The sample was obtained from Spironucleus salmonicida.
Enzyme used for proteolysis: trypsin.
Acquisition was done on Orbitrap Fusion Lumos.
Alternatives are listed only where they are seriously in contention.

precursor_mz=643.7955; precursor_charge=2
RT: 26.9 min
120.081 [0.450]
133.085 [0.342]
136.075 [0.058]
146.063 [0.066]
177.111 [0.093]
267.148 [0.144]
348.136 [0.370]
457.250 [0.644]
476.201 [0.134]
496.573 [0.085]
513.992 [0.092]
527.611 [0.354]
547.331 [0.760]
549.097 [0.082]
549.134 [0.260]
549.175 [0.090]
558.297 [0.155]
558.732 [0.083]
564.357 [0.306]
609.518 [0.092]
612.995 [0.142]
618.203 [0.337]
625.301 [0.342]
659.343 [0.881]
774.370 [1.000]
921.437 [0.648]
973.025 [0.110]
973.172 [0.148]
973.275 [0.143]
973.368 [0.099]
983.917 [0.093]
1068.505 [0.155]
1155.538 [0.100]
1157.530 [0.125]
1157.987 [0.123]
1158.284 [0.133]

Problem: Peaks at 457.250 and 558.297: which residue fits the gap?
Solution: The distance between the peaks is 101.047, which fits the residue mass of threonine (T), 101.048.

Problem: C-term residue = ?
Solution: R, arginine.

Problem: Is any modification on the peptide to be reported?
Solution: No.

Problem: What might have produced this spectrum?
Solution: MSFFDTTPQGR, probability 99%

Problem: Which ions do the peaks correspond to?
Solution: Imm-F = 120.081; b3-H2O = 348.136; y4 = 457.250; y5 = 558.297; y6 = 659.343; y7 = 774.370; y8 = 921.437; y9 = 1068.505; y10 = 1155.538

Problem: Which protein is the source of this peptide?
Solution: Multidrug resistance-associated protein (SS50377_16376, V6LSR8), residues 1013 to 1023.

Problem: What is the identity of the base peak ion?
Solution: m/z 774.370 is identified as y7, representing the last 7 residues (DTTPQGR), charge 1+.

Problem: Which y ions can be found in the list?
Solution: y4, y5, y6, y7, y8, y9 and y10.

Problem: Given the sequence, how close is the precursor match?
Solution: With a calculated m/z of 643.7953, the error comes to +0.3 ppm.